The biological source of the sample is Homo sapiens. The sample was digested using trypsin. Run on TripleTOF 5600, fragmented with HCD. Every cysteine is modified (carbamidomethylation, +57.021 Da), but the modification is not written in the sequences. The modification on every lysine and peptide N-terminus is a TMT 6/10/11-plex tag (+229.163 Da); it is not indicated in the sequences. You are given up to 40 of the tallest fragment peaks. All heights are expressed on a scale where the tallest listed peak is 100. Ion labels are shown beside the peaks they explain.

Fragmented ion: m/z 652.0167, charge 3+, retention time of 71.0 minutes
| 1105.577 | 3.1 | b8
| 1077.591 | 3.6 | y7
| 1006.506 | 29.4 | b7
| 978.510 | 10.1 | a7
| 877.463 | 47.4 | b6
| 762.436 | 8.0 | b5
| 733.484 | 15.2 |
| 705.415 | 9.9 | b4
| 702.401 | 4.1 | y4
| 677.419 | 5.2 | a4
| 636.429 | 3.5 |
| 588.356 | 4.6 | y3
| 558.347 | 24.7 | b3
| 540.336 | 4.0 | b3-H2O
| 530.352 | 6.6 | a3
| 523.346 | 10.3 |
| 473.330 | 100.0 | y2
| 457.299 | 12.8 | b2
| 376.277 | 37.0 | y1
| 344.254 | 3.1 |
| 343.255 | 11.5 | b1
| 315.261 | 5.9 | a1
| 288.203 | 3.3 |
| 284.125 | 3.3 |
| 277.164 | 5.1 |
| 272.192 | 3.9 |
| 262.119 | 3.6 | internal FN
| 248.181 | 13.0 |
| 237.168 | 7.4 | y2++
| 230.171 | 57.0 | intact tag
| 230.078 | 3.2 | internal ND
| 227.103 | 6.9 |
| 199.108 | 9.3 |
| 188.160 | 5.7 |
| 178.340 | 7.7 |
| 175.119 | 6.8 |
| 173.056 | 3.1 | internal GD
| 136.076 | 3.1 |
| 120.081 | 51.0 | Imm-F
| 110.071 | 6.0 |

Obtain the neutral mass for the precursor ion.
Neutral mass: 1953.028 Da; formula: (m/z − 1.00728) × 3.

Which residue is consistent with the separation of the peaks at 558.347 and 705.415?
A gap of 147.068 fits phenylalanine (F), residue mass 147.068.

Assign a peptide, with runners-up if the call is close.
LNTFGDEVFNDPK 0.99

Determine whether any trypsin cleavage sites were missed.
There are none.